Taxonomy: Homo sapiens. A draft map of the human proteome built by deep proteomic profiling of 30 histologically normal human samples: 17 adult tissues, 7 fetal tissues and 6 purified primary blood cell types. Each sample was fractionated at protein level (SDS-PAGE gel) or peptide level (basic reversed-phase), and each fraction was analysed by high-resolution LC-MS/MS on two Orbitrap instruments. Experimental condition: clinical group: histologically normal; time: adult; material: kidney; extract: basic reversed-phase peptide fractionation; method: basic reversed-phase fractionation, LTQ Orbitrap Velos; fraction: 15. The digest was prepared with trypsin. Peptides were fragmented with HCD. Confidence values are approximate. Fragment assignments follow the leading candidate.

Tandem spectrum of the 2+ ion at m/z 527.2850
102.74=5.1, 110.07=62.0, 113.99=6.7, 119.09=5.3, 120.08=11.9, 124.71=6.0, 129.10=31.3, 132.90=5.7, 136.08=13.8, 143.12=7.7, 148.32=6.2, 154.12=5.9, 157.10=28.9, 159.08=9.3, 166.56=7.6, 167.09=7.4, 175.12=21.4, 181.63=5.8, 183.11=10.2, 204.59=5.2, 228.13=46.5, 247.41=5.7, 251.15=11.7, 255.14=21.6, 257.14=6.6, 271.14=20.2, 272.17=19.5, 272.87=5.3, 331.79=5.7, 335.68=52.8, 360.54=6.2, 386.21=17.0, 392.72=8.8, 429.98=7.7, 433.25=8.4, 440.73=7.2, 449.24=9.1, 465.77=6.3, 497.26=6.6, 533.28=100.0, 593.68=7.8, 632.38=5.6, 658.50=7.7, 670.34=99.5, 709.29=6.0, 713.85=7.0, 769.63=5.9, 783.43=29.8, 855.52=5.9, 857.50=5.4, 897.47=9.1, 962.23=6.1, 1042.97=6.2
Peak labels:
175.12: y1 +R
272.17: y2 +P
386.21: y3 +N
533.28: y4 +F
670.34: y5 +H
335.68: y5^2
783.43: y6 +L
897.47: y7 +N
449.24: y7^2
157.10: b1 +(carb)-L
271.14: b2 +N
255.14: y2-NH3
440.73: y7-NH3^2
129.10: a1
228.13: int. NL
251.15: int. LH
110.07: imm(H)
120.08: imm(F)
Plausible peptides:
#1 (carb)-LNLHFNPR (0.99)
Modified residues: carbamylation on the N-terminus | Formula: C47H72N16O12 | Precursor mass error: +3.7 ppm | Explained intensity: 72% | Backbone bonds with an ion: 7 of 7 | Protein's organism: Homo sapiens | Precursor neutral mass: 1052.555 Da | Order not fixed by the main ion series: none